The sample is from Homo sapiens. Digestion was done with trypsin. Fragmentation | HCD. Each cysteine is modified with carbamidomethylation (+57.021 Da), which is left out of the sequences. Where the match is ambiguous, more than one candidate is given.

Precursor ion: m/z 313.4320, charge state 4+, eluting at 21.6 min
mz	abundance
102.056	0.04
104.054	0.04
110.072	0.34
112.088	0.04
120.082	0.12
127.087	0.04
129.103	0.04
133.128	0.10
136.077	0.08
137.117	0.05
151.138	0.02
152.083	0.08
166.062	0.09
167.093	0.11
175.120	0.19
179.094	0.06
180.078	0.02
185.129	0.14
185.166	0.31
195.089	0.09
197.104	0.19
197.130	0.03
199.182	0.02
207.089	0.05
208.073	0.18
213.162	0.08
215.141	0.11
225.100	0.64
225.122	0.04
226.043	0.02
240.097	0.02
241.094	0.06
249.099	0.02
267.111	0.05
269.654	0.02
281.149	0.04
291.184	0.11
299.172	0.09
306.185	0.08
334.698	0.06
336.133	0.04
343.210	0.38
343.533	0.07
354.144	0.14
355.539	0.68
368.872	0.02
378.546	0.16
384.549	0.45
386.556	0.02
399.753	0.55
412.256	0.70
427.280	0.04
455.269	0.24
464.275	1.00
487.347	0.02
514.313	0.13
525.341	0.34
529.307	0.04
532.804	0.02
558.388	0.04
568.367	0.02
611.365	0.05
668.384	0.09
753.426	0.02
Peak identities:
175.120 → y1
343.210 → y6^2
399.753 → y7^2
464.275 → y8^2
532.804 → y9^2
355.539 → y9^3
384.549 → y10^3
427.280 → y3-17
514.313 → y4-17
611.365 → y5-17
306.185 → y5-17^2
668.384 → y6-17
334.698 → y6-17^2
455.269 → y8-18^2
197.104 → int. SH-28
207.089 → int. SH-18
225.100 → int. SH
249.099 → int. HE-18
267.111 → int. HE
336.133 → int. SHE-18
354.144 → int. SHE
102.056 → E immonium
110.072 → H immonium
112.088 → R-17 immonium
Candidate: VSHELGPSLRR
Probability correct: 99%
Formula: C53H91N19O16
Cleavages seen: 6 of 10
Protein match: ATP-dependent RNA helicase DHX30 (DHX30, Q7L2E3)
Precursor neutral mass: 1249.699 Da